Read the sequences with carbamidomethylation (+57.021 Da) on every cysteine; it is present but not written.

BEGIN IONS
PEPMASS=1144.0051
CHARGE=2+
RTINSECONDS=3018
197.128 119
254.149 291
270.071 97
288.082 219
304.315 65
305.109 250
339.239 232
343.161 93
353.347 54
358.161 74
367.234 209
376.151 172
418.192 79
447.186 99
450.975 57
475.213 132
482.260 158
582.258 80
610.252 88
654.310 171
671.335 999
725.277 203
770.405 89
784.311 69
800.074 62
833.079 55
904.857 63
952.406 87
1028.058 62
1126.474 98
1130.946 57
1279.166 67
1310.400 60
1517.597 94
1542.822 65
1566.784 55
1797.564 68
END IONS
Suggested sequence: SSPYDAYDQVEFDVPVGINGD
ID confidence: strong
Alternative assignments: n/a
Modifications: none
Calculated monoisotopic mass: 2285.9964 Da
Error: -0.3 ppm
Share of listed intensity explained: 70%
Protein match: NADH-ubiquinone oxidoreductase 49 kDa subunit-like protein (CTHT_0057080, G0SCG0)
Residues: 348-368
Protein's organism: Chaetomium thermophilum
Precursor neutral mass: 2285.996 Da
Peptide ends: one end was not made by the enzyme
Stretches of unproven order: S1-Y7, D8-V10, E11-D13, P15-V16, N19-D21
Peak assignments: y(7)+ (671.335), internal-PVG (254.149), y(3)+ (305.109), y(3)-NH3+ (288.082), internal-PVGI (367.234), internal-PYDAYD (725.277), internal-PYD (376.151), y(7)-NH3+ (654.310), y(5)+ (475.213), internal-VP (197.128), internal-PYDA (447.186), b(10)+ (1126.474), b(13)+ (1517.597), internal-DQV (343.161), y(8)+ (770.405), internal-PYDAY (610.252), y(4)+ (418.192), b(7)+ (784.311)

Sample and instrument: The sample comes from Thermochaetoides thermophila. Sample conditions: material: purified mitochondrial complex I. Protein cleavage by trypsin. Measured on Orbitrap Fusion Lumos (HCD).